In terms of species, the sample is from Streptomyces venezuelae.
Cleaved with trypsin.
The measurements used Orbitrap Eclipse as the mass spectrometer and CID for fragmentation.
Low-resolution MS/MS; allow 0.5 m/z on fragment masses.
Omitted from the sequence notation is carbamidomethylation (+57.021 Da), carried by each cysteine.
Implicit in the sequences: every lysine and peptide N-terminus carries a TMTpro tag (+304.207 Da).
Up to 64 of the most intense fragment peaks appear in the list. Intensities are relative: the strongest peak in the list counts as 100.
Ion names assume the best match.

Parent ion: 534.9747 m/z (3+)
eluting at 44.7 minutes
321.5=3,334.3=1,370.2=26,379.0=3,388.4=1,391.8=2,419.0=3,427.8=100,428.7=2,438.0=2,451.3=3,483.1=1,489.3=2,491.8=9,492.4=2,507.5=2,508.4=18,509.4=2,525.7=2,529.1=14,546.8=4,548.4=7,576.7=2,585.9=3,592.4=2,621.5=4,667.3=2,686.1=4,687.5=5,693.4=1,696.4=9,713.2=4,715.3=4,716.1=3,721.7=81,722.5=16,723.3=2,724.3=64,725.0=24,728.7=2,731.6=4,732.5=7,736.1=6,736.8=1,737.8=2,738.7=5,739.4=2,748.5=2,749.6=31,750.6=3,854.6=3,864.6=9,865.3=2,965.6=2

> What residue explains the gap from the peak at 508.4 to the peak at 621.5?
Peak-to-peak difference 113.1; matches leucine or isoleucine (L/I), residue mass 113.1.

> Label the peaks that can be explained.
ion	m/z
y1 +K	451.3
y2 +G	508.4
y3 +I	621.5
y4 +Q	749.6
y5 +D	864.6
b3^2 +RYD	370.2
b4 +D	854.6
b4^2	427.8
b5^2 +Q	491.8
b6^2 +I	548.4
y4-17	732.5
parent-18^3	529.1
y2 13C	509.4
y4 13C	750.6

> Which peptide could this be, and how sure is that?
RYDDQIGK
Conf.: 99%
Not ruled out: none found

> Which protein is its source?
Aspartokinase (DEJ50_17645, A0A5P2D2I0), residues 343 to 350 (other genes whose proteins hold it: 2).